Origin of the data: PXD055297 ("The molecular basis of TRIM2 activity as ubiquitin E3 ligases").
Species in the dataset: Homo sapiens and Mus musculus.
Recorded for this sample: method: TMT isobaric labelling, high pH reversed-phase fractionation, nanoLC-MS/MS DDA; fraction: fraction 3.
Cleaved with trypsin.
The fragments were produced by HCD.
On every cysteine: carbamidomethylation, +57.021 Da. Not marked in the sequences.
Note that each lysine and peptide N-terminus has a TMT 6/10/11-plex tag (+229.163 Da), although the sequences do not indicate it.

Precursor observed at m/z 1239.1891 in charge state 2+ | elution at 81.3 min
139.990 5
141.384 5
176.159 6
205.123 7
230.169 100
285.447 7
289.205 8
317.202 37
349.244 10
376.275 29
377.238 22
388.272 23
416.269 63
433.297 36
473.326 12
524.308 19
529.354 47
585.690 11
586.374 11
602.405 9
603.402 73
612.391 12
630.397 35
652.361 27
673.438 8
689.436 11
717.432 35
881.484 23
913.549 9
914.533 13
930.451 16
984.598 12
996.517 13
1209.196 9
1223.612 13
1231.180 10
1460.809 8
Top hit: SVLTSPVANGVNLDYDGLGK [very high, 99%]
Modifications: only the fixed ones | Chemical formula: C104[13C]8H183N25[15N]2O35 | Mass error: +2.3 ppm | Cleavages seen: 12 of 19 | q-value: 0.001 | Observed mass: 2476.364 Da
Fragment annotation: 230.169 whole tag; 289.205 a1; 317.202 b1; 376.275 y1; 388.272 a2; 416.269 b2; 433.297 y2; 529.354 b3; 586.374 y4-NH3; 602.405 a4; 603.402 y4; 612.391 b4-H2O; 630.397 b4; 689.436 a5; 717.432 b5; 881.484 y6; 913.549 b7; 984.598 b8; 996.517 y7